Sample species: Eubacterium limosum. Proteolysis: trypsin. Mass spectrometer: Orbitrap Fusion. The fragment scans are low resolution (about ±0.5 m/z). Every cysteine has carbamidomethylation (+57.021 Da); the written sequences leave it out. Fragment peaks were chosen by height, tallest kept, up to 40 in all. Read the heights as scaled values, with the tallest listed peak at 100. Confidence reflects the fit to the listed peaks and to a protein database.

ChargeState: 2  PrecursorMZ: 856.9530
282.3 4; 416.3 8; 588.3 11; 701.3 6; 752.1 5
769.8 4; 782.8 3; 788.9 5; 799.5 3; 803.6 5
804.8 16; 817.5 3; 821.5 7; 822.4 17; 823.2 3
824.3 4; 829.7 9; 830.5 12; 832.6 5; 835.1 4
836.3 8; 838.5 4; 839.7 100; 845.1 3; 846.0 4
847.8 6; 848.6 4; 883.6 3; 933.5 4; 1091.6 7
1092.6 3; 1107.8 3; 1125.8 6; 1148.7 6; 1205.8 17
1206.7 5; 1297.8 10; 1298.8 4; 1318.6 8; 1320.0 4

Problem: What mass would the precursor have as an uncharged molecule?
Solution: 1711.891 Da, which is the difference m/z − 1.00728 multiplied by 2.

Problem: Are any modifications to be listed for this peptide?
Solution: No modifications to list.

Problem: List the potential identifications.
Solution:
  PIALIGGGTTMIGDPSGR (99%)

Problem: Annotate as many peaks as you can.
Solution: b3 at 282.3, y4 at 416.3, y6 at 588.3, y16^2 at 752.1, y17-18^2 at 799.5, y8 at 832.6, y9 at 933.5, y11 at 1091.6, y11 isotope at 1092.6, b12-18 at 1107.8, b12 at 1125.8, y12 at 1148.7, y13 at 1205.8, y13 isotope at 1206.7, b14 at 1297.8, b14 isotope at 1298.8, y14 at 1318.6

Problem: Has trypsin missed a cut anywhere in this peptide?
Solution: There are none.

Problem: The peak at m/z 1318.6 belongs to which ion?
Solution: That peak, m/z 1318.6, is y14: the last 14 residues (IGGGTTMIGDPSGR), charge 1+.

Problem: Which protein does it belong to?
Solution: Tyrosine--tRNA ligase (tyrS, A0ABT5USK4), residues 66 to 83.

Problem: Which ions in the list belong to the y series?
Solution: y4, y6, y8, y9, y11, y12, y13, y14 and y16.